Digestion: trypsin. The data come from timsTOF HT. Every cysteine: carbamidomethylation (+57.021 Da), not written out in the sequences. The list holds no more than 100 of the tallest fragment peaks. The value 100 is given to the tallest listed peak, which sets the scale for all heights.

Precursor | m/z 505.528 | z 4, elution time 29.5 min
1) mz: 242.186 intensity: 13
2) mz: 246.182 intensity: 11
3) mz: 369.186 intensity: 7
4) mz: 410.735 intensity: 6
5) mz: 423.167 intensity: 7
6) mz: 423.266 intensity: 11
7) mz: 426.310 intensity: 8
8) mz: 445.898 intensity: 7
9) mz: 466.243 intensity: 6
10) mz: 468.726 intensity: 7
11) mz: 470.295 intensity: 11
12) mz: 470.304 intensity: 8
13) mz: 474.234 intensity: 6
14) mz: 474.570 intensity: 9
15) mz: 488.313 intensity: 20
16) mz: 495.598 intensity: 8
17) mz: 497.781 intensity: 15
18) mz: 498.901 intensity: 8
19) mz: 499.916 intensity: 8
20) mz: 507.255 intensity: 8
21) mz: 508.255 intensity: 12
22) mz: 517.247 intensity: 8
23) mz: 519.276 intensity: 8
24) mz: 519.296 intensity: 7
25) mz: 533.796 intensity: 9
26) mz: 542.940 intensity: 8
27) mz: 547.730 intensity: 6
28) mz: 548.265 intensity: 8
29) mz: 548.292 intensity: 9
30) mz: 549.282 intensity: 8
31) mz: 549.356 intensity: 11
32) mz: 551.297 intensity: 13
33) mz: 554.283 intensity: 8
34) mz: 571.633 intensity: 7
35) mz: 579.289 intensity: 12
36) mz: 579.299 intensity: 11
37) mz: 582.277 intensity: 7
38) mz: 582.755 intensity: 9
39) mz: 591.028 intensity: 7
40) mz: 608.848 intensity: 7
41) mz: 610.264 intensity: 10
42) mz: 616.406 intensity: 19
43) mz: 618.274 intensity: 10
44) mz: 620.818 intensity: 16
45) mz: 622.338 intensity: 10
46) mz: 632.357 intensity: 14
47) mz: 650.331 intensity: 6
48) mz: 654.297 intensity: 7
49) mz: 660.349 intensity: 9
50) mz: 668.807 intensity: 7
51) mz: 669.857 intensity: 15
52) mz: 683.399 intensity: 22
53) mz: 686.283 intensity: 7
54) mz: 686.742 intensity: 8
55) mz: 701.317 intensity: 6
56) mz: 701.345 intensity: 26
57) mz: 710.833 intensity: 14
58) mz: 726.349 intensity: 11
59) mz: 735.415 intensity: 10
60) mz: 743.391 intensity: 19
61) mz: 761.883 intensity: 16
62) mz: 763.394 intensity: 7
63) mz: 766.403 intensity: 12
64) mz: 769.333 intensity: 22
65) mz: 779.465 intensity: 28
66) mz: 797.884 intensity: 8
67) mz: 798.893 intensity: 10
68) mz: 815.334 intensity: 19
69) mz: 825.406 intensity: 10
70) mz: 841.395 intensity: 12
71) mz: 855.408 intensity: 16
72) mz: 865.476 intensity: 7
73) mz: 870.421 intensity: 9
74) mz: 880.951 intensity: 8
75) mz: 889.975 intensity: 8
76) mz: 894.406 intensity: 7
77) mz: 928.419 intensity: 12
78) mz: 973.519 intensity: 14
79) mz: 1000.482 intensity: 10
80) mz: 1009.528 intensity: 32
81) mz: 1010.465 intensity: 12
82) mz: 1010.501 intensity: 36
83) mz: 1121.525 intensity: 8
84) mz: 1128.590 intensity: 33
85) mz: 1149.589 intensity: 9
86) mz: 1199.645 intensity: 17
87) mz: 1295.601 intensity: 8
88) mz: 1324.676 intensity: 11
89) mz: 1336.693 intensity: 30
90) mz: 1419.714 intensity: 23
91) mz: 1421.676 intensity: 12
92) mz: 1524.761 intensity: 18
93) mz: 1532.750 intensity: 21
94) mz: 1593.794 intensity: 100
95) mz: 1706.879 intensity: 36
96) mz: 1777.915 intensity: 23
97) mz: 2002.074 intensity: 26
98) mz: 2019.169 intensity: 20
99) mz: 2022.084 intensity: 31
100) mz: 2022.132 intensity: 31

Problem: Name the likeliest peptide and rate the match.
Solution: KIAIAADHAGYEYKEIVK (almost certain)

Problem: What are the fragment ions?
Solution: 1593.794 (y_14) | 1706.879 (y_15) | 1128.590 (y_9) | 1336.693 (y_11) | 779.465 (y_6) | 1777.915 (y_16) | 683.399 (b_7) | 488.313 (y_4) | 616.406 (y_5) | 1199.645 (y_10) | 620.818 (b_12²⁺) | 761.883 (y_13²⁺) | 242.186 (b_2) | 766.403 (b_14²⁺) | 508.255 (y_13³⁺) | 726.349 (y_12²⁺) | 470.295 (y_4-H2O) | 246.182 (y_2) | 426.310 (b_4) | 554.283 (b_15³⁺) | 880.951 (y_16-NH3²⁺) | 410.735 (b_8²⁺)

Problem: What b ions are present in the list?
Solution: b2, b4, b7, b8, b12, b14 and b15.

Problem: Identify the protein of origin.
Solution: Ribose 5-phosphate isomerase B (rpiB, A0A3M7LGT3), residues 4 to 21.

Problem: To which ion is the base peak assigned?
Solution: m/z 1593.794 = y_14; the last 14 residues (AADHAGYEYKEIVK), charge 1+.